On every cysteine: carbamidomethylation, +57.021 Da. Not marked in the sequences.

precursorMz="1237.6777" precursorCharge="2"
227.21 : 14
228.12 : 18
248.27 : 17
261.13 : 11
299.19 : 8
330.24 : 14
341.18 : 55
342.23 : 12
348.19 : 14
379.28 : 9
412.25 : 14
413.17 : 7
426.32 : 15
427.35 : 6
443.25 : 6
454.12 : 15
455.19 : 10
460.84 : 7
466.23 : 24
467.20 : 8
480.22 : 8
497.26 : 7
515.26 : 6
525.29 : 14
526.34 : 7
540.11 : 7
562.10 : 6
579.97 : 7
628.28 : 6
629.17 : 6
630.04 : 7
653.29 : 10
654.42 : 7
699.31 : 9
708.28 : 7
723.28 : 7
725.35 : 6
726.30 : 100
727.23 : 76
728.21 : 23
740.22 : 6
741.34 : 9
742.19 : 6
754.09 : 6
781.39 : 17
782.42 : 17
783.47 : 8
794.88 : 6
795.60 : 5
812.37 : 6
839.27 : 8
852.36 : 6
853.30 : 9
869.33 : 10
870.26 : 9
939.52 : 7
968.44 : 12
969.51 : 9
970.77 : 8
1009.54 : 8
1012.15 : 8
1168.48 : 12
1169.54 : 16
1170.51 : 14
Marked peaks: 248.27 y2 +TK | 379.28 y3 +M | 466.23 y4 +S | 629.17 y5 +Y | 726.30 y6 +P | 839.27 y7 +I | 1168.48 y10 +PTM | 754.09 y13(2+) +KPL | 227.21 b2 +IL | 341.18 b3 +N | 454.12 b4 +I | 525.29 b5 +A | 741.34 b7 +SE | 812.37 b8 +A | 869.33 b9 +G | 968.44 b10 +V | 708.28 y6-H2O | 723.28 b7-H2O | 852.36 b9-NH3 | 426.32 a4 | 497.26 a5 | 467.20 y4 13C | 742.19 b7 13C | 969.51 b10 13C
Peptide call: ILNIASEAGVKPLPTMIPYSMTK
Conf.: 99%
Mods: none; Molecular formula: C112H188N26O32S2; Calculated monoisotopic mass: 2473.3324 Da; Intensity explained: 46%; Bonds covered: 15 of 22; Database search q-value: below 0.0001; Protein match: Uncharacterized oxidoreductase YvrD (yvrD, O34782); Observed mass: 2473.341 Da

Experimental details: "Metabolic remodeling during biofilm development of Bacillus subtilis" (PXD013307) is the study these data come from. Species sampled: Bacillus subtilis subsp. subtilis NCIB 3610 = ATCC 6051 = DSM 10. Experimental condition: strain: NCIB 3610; material: pellicle biofilm cells; time: 28 h. Peptides were generated by digestion with trypsin. Precursors were fragmented using HCD. Expect fragment mass errors of up to 0.5 m/z.